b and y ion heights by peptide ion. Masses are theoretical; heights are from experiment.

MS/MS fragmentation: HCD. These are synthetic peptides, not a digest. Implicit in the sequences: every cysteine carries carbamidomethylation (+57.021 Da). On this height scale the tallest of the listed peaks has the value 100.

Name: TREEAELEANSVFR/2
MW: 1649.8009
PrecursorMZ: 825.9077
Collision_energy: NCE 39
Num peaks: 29
175.119 100 y1
258.156 23 b2
322.187 22 y2
387.199 14 b3
415.206 9 b7 2+
421.256 10 y3
479.727 8 b8 2+
508.288 17 y4
515.246 10 b9 2+
516.241 28 b4
572.267 4 b10 2+
587.278 15 b5
615.784 2 b11 2+
622.331 13 y5
693.368 58 y6
716.321 68 b6
775.384 4 y13 2+
822.410 41 y7
829.405 40 b7
935.495 51 y8
958.448 68 b8
1029.485 23 b9
1064.537 36 y9
1135.574 43 y10
1143.528 14 b10
1230.560 13 b11
1264.617 28 y11
1329.628 4 b12
1393.659 31 y12

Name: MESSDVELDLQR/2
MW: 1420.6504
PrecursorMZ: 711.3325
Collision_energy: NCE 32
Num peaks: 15
175.119 35 y1
261.090 54 b2
303.178 3 y2
348.122 13 b3
416.262 32 y3
531.289 29 y4
550.181 3 b5
644.373 35 y5
649.250 3 b6
773.415 73 y6
872.484 47 y7
987.511 30 y8
1074.543 38 y9
1161.575 100 y10
1290.617 14 y11

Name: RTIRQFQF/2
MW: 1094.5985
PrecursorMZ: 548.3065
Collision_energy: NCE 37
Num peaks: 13
166.086 100 y1
258.156 11 b2
264.174 23 b4 2+
294.145 17 y2
328.204 17 b5 2+
371.240 32 b3
401.738 18 b6 2+
465.767 34 b7 2+
527.341 22 b4
725.373 13 y5
802.468 15 b6
838.457 24 y6
939.505 46 y7

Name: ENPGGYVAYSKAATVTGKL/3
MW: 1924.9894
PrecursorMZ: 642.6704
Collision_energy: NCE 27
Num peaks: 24
132.102 10 y1
244.093 24 b2
260.197 6 y2
317.218 8 y3
418.266 11 y4
444.779 2 y9 2+
488.295 3 y10 2+
517.334 3 y5
569.827 5 y11 2+
605.346 14 y12 2+
618.382 6 y6
654.880 16 y13 2+
689.419 8 y7
736.411 8 y14 2+
760.456 10 y8
764.922 16 y15 2+
793.433 27 y16 2+
841.959 100 y17 2+
897.955 3 b18 2+
898.981 3 y18 2+
975.583 5 y10
1138.647 5 y11
1209.684 5 y12
1308.752 2 y13

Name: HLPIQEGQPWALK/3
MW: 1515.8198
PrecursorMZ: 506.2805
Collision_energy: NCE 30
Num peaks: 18
147.113 19 y1
251.150 49 b2
260.197 10 y2
295.176 13 b5 2+
307.687 24 y5 2+
331.234 16 y3
348.203 7 b3
359.698 10 b6 2+
388.208 3 b7 2+
461.287 70 b4
517.313 12 y4
589.346 33 b5
614.366 100 y5
718.388 13 b6
775.410 10 b7
799.446 26 y7
903.468 7 b8
928.489 28 y8

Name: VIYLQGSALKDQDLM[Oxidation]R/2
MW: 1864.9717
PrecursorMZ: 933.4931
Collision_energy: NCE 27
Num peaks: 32
175.119 14 y1
213.160 46 b2
322.154 3 y2
376.223 83 b3
435.238 37 y3
489.307 27 b4
550.265 5 y4
617.366 9 b5
625.314 12 y11 2+
674.387 8 b6
678.324 32 y5
689.343 23 y12 2+
745.885 44 y13 2+
761.419 8 b7
793.351 32 y6
827.417 100 y14 2+
832.456 10 b8
883.959 19 y15 2+
921.446 31 y7
945.540 5 b9
1034.530 23 y8
1105.567 20 y9
1188.662 23 b11
1192.599 23 y10
1249.620 81 y11
1316.721 3 b12
1377.679 43 y12
1431.748 23 b13
1490.763 13 y13
1544.832 3 b14
1653.827 9 y14
1691.867 4 b15

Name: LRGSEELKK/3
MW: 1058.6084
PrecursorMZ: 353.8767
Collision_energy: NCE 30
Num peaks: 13
147.113 58 y1
194.650 38 y3 2+
270.192 19 b2
272.148 9 b5 2+
275.208 64 y2
327.214 15 b3
388.292 45 y3
414.246 100 b4
473.769 15 y8 2+
517.334 31 y4
543.289 98 b5
672.331 71 b6
785.415 14 b7